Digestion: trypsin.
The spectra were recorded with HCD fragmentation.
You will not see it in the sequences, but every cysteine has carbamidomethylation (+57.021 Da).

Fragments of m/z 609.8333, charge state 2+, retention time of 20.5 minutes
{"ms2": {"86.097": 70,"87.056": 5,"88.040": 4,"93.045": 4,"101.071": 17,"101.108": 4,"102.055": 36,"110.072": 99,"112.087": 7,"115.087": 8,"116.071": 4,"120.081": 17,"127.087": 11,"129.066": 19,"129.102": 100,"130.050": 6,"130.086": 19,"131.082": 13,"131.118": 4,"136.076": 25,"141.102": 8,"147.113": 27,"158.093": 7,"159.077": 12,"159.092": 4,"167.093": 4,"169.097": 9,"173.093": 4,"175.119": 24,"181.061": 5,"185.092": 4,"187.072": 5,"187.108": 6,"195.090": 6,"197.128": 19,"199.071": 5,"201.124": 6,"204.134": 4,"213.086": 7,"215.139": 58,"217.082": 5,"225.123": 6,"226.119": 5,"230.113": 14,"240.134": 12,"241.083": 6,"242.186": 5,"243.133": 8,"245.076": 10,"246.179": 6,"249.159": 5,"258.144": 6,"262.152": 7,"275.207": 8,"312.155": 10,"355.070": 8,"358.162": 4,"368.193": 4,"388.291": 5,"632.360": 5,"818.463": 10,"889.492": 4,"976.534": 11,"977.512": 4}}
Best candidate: EISASVDELKK, probability 99%
Mods: none
Share of listed intensity explained: 47%
Residues the ladder does not order: E1-I2, S5-V6, D7-E8
Identified fragments: 86.10 (Imm-L/I), 88.04 (Imm-D), 101.11 (Imm-K), 102.06 (a1), 129.10 (y1-H2O), 130.09 (y1-NH3), 147.11 (y1), 215.14 (a2), 225.12 (b2-H2O), 240.13 (int(ASV-H2O)), 243.13 (b2), 258.14 (int(ASV)), 275.21 (y2), 312.16 (b3-H2O), 358.16 (int(DEL)), 388.29 (y3), 632.36 (y5), 818.46 (y7), 889.49 (y8), 976.53 (y9)